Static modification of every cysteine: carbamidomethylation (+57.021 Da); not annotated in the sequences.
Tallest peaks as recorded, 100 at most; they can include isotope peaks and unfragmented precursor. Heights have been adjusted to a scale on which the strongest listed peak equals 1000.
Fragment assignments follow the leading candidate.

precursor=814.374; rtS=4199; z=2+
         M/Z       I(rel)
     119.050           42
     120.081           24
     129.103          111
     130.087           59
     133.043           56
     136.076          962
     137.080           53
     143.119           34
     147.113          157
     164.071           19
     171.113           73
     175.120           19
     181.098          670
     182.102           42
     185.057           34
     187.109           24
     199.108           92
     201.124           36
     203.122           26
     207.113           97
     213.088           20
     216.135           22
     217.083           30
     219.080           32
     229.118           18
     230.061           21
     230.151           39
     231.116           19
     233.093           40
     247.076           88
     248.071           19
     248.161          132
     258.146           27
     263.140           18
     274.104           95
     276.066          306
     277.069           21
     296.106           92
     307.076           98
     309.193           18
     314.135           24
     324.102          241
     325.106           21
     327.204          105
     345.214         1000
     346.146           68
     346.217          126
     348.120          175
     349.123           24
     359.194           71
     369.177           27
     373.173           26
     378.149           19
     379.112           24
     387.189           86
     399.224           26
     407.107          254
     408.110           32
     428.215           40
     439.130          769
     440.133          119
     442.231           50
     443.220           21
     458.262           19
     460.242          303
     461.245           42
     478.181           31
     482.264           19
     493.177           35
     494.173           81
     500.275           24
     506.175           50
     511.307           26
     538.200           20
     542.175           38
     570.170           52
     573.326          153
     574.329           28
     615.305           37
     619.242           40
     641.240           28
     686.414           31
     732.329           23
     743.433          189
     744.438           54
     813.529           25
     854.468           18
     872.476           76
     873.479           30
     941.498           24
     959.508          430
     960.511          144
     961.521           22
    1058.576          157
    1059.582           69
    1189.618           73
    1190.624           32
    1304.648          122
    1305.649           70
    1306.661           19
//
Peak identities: y1 at 147.113; y2 at 248.161; y3 at 345.214; y4 at 460.242; y5 at 573.326; y6 at 686.414; y7 at 743.433; y8 at 872.476; y9 at 959.508; y10 at 1058.576; y11 at 1189.618; y12 at 1304.648; b2 at 324.102; b3 at 439.130; b4 at 570.170; y1-H2O at 129.103; y1-NH3 at 130.087; y2-H2O at 230.151; y3-H2O at 327.204; y4-H2O at 442.231; y4-NH3 at 443.220; y8-H2O at 854.468; y9-H2O at 941.498; a2 at 296.106; a4 at 542.175; int GI-CO at 143.119; int GI at 171.113; int PT-H2O at 181.098; int VS at 187.109; int PT at 199.108; int ID-CO at 201.124; int MV-CO at 203.122; int DP at 213.088; int SE at 217.083; int DM-CO at 219.080; int ID at 229.118; int MV at 231.116; int DM at 247.076; int CD-CO at 248.071; int SEG at 274.104; int CD at 276.066; int DPT at 314.135; int DMV at 346.146; int VSEG at 373.173; int SEGI at 387.189; int GIID at 399.224; int CDM at 407.107; int CDMV at 506.175; C(cam) immonium at 133.043; Y immonium at 136.076; Y immonium isotope at 137.080; int PT-H2O isotope at 182.102; int CD isotope at 277.069; b2 isotope at 325.106; y3 isotope at 346.217; int CDM isotope at 408.110; b3 isotope at 440.133; y4 isotope at 461.245; y5 isotope at 574.329; y7 isotope at 744.438; y8 isotope at 873.479; y9 isotope at 960.511; y9 2nd isotope at 961.521; y10 isotope at 1059.582; y11 isotope at 1190.624; y12 isotope at 1305.649; y12 2nd isotope at 1306.661
Peptide matches:
* YCDMVSEGIIDPTK [very strong, 99%]
Formula: C69H110N16O25S2; Bond coverage: 12 of 13; Precursor neutral mass: 1626.733 Da; Stretches of unproven order: Y1-C2

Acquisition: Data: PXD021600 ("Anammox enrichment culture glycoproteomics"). Species listed for the study: Candidatus Kuenenia stuttgartensis and Candidatus Brocadia sapporoensis. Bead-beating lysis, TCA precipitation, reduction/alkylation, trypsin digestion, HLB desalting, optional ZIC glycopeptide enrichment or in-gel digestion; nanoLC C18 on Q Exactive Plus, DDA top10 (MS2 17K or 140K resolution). Recorded for this sample: material: enrichment culture biomass. Protease used: trypsin. MS2 fragmentation method: HCD.